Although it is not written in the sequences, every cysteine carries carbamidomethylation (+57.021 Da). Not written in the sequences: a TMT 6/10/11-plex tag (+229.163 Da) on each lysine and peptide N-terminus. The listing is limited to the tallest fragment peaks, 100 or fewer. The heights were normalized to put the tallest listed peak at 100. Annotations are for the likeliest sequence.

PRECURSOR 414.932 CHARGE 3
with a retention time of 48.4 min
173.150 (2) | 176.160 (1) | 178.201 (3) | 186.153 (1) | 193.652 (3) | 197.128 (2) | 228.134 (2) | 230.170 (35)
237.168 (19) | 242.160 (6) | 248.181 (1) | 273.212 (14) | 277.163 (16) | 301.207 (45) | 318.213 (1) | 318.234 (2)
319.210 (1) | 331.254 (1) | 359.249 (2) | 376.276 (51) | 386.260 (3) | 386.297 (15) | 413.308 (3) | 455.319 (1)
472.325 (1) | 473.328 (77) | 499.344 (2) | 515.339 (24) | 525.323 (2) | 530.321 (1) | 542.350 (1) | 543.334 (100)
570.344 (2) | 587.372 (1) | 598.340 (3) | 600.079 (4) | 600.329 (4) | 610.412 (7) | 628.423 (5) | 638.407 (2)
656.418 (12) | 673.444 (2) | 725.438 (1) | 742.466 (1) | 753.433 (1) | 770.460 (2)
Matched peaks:
mz,ion
228.13,LN internal
230.17,tag ion
237.17,y2^2+
273.21,a1
301.21,b1
359.25,y1-NH3
376.28,y1
386.30,a2
455.32,y2-H2O
473.33,y2
515.34,a3
525.32,b3-H2O
543.33,b3
570.34,y3-NH3
587.37,y3
628.42,a4
638.41,b4-H2O
656.42,b4
742.47,a5
753.43,b5-NH3
770.46,b5
Candidate sequences:
1. AIELNPK - probable, 90%
Modified residues: only the fixed ones
Bond coverage: 5 of 6
Neutral mass: 1241.774 Da
Order taken from the database: I2-E3

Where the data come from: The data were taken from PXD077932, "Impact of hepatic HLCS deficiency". The sample comes from Mus musculus. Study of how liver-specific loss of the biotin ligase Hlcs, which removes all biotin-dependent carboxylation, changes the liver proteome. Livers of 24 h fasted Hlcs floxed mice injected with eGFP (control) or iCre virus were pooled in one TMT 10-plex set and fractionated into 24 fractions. Sample conditions: run type: fraction series; material: liver; genotype: Hlcs floxed; time: 24 h fasted; tmt mix: eGFP-injected control and iCre-injected Hlcs liver knockout; fraction: 6. Enzyme: trypsin. Fragmentation was carried out by HCD, with Orbitrap Fusion Lumos as the instrument.